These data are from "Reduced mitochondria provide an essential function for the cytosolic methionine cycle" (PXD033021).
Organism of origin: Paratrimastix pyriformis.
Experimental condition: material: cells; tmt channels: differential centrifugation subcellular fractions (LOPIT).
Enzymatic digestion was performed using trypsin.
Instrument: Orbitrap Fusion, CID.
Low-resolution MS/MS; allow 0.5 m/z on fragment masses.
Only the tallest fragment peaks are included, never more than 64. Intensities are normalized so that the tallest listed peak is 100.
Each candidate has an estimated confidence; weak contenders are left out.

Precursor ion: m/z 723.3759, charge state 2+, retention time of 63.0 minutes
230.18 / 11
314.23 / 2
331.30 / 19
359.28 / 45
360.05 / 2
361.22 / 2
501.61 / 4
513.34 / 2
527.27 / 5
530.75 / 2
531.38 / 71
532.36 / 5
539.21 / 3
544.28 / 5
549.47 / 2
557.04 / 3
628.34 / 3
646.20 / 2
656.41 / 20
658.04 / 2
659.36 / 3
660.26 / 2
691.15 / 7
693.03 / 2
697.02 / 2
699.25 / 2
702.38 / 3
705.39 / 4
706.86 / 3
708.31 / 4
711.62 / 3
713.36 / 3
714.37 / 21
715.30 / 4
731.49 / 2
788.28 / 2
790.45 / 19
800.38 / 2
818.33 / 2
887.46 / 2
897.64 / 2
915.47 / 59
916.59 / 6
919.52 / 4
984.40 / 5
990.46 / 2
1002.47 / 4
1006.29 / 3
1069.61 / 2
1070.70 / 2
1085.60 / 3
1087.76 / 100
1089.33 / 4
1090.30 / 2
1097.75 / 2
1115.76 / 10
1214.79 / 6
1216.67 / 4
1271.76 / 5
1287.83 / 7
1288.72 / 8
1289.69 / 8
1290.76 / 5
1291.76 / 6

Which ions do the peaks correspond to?
531.38: y_5; 790.45: y_8 +GSD; 919.52: y_9 +E; 990.46: y_10 +A; 1087.76: y_11 +P; 359.28: b_1 +[+229.1629]-E; 527.27: b_3 +PA; 656.41: b_4 +E; 713.36: b_5 +G; 915.47: b_7 +SD; 1002.47: b_8 +S; 1115.76: b_9 +L; 1214.79: b_10 +V; 1271.76: b_11 +G; 314.23: y_3-NH3; 1069.61: y_11-H2O; 331.30: y_3 or a_1; 714.37: parent-H2O²⁺; 532.36: y_5 13C; 916.59: b_7 13C; 1070.70: y_11-H2O 13C

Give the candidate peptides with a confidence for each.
{"[+229.1629]-EPAEGSDSLVGR": 0.99}

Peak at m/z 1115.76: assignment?
That peak, m/z 1115.76, is b_9: the first 9 residues (EPAEGSDSL), charge 1+.

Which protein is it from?
Nuclear pore complex protein (PAPYR_5333, A0ABQ8UJ38), residues 922 to 933.